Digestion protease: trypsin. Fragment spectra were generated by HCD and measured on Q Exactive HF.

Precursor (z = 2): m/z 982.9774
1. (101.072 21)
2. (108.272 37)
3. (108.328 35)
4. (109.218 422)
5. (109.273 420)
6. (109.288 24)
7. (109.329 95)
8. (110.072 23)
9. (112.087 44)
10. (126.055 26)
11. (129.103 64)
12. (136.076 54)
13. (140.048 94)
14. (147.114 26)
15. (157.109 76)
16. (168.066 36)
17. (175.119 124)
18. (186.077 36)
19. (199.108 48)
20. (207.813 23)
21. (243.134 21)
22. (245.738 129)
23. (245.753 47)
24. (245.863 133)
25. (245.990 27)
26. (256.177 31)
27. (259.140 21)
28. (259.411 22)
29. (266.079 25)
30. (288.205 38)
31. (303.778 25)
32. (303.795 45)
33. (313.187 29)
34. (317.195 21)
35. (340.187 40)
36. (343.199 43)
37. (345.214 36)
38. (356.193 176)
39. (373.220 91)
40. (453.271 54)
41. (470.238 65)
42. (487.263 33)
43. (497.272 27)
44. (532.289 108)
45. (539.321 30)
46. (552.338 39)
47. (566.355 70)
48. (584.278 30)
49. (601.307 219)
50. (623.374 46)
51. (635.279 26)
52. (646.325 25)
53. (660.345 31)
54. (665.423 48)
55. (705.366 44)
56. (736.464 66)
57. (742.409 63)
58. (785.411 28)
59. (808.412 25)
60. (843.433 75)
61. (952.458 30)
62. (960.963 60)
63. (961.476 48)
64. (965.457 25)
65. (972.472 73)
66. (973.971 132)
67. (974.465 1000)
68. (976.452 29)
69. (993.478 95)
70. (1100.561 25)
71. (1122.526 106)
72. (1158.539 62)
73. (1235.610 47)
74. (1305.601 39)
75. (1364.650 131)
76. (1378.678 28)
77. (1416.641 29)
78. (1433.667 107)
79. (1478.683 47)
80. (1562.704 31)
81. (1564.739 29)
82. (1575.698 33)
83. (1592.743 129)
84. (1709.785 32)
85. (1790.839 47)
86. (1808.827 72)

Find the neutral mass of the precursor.
1963.940 Da, where the mass equals 2 times (m/z − 1.00728).

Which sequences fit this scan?
RVFEQFGEELENNPTR
Confidence in the match: secure
Could also be: none

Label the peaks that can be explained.
101.07  Q immonium
112.09  R-NH3 immonium
157.11  y1-H2O+
175.12  y1+
199.11  int PT
243.13  int EL
256.18  b2+
259.14  y2-NH3+
356.19  y3-NH3+
373.22  y3+
470.24  y4-NH3+
487.26  y4+
532.29  b4+
584.28  y5-NH3+
601.31  y5+
660.35  b5+
843.43  y7+
972.47  y8+
973.97  prec-H2O++
974.47  prec-NH3++
976.45  b8-NH3+
993.48  b8+
1122.53  b9+
1158.54  y10+
1235.61  b10+
1305.60  y11+
1364.65  b11+
1416.64  y12-NH3+
1433.67  y12+
1478.68  b12+
1562.70  y13+
1564.74  a13+
1575.70  b13-NH3+
1592.74  b13+
1709.79  y14+
1790.84  b15+
1808.83  y15+

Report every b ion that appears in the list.
b2, b4, b5, b8, b9, b10, b11, b12, b13 and b15.

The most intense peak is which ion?
Ion prec-NH3++ is the peak at m/z 974.465: the whole peptide after loss of ammonia.

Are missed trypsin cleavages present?
1 in total, after R1.